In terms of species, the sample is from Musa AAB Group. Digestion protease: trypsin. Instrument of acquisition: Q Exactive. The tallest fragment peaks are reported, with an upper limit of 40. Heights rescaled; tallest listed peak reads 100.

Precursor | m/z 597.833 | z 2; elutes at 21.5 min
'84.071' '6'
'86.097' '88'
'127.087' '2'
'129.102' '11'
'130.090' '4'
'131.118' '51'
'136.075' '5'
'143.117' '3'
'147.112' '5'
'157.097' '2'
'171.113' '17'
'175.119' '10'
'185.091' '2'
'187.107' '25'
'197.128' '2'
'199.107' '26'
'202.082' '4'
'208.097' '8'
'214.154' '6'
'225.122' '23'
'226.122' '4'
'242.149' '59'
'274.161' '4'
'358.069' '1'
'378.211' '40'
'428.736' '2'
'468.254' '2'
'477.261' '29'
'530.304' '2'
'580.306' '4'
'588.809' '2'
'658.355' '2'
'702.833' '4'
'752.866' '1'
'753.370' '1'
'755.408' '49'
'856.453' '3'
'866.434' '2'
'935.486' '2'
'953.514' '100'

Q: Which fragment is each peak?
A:
175.119,y1
530.304,y4
658.355,y5
755.408,y6
378.211,y6(2+)
428.736,y7(2+)
953.514,y8
477.261,y8(2+)
242.149,b2
468.254,y8-18(2+)
225.122,b2-17
214.154,a2
171.113,internal PT-28
199.107,internal PT
86.097,L/I immonium

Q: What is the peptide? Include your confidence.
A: LQPTPQQQVR - confident

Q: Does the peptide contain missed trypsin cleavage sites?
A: None.

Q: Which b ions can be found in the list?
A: b2.

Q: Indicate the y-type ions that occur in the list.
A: y1, y4, y5, y6, y7 and y8.

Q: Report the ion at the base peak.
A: The peak at m/z 953.514 comes from y8, that is, the last 8 residues (PTPQQQVR), charge 1+.